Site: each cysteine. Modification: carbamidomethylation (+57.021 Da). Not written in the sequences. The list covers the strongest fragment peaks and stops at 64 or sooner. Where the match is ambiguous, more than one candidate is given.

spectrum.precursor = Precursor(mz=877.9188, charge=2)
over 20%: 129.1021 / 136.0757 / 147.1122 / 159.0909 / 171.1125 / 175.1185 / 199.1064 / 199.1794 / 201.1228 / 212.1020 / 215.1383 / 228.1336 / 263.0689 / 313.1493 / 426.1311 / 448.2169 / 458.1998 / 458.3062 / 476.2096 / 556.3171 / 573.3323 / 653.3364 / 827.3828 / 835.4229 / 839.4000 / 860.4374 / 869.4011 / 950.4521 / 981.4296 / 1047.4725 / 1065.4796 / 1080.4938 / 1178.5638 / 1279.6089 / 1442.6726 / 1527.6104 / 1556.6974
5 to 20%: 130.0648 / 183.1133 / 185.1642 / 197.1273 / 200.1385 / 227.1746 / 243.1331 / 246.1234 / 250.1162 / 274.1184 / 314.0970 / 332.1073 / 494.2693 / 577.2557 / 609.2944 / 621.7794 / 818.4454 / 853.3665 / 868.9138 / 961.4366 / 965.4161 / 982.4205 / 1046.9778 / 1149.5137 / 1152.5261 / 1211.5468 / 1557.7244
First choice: TPNYTIDDFDDLAVR
Match confidence: confident
Competing matches: none
Molecular formula: C77H115N19O28
Error: +4.1 ppm
From protein: Uncharacterized protein (A0A7M7GC66)
Protein positions: 125-139
Protein's organism: Nasonia vitripennis
Precursor neutral mass: 1753.823 Da
Residues whose order the peaks leave open: F9-D10, L12-V14
Assignments: Y immonium (136.0757) | a2 (171.1125) | y1 (175.1185) | int. TI-H2O (197.1273) | b2 (199.1064) | int. PN (212.1020) | int. TI (215.1383) | b3 (313.1493) | a4 (448.2169) | b4-H2O (458.1998) | y4 (458.3062) | b4 (476.2096) | y5 (573.3323) | b5 (577.2557) | y14(2+) (827.3828) | y7 (835.4229) | precursor-H2O(2+) (868.9138) | precursor-NH3(2+) (869.4011) | y8 (950.4521) | y9-H2O (1047.4725) | y9 (1065.4796) | y10 (1178.5638) | y11 (1279.6089) | y12 (1442.6726) | y13 (1556.6974)

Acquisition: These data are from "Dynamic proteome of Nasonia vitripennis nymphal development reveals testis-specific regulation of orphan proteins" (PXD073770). This one is from Nasonia vitripennis. The enzyme used for digestion was trypsin. Analysis was carried out on Q Exactive HF.